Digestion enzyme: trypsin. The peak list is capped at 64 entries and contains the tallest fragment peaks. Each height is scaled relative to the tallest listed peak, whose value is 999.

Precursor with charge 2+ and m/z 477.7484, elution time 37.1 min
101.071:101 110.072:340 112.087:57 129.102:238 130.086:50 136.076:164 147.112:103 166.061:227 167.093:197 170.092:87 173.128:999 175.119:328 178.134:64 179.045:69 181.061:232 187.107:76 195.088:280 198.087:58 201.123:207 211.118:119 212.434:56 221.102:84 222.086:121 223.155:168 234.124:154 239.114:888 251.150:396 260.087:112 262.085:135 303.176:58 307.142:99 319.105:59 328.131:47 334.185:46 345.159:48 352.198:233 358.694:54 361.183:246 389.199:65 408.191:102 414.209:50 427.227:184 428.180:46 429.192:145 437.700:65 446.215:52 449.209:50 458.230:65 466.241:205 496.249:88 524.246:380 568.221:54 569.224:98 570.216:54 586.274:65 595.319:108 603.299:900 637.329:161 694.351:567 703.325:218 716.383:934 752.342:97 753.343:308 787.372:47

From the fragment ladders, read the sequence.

Given a precursor m/z of 477.7484 and a charge of 2+, the neutral mass equals 953.482 Da.

Reading from the C-terminal end, the y series starts at water plus a proton (19.018):
y1 175.119: +156.101 = R
y2 303.176: +128.057 = Q
y3 466.241: +163.065 = Y
y4 603.299: +137.058 = H
y5 716.383: +113.084 = L/I
The last y ion falls 238.11 short of MH+, which corresponds to a gap that may be H + T (this step gives no order)

b series, read from the N-terminus, starting from a proton (1.007):
b2 239.114: +238.107 = a gap that may be H + T (this step gives no order)
b3 352.198: +113.084 = L/I

Sequence with mass gaps: <238.107>LHYQR. Each L may be isoleucine.

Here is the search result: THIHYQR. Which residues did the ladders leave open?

238.107: TH, 238.107 by calculation
Calculated mass 953.483 Da; observed 953.482 Da.

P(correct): 0.99
Labelled peaks: y1 = 175.119, y2 = 303.176, y3 = 466.241, y4 = 603.299, y5 = 716.383, y5 2+ = 358.694, y6 2+ = 427.227, b2 = 239.114, b3 = 352.198, y3-NH3 = 449.209, y4-NH3 = 586.274, b2-H2O = 221.102, b3-H2O = 334.185, a2 = 211.118, Imm-Q = 101.071, Imm-H = 110.072, Imm-R-NH3 = 112.087, Imm-Y = 136.076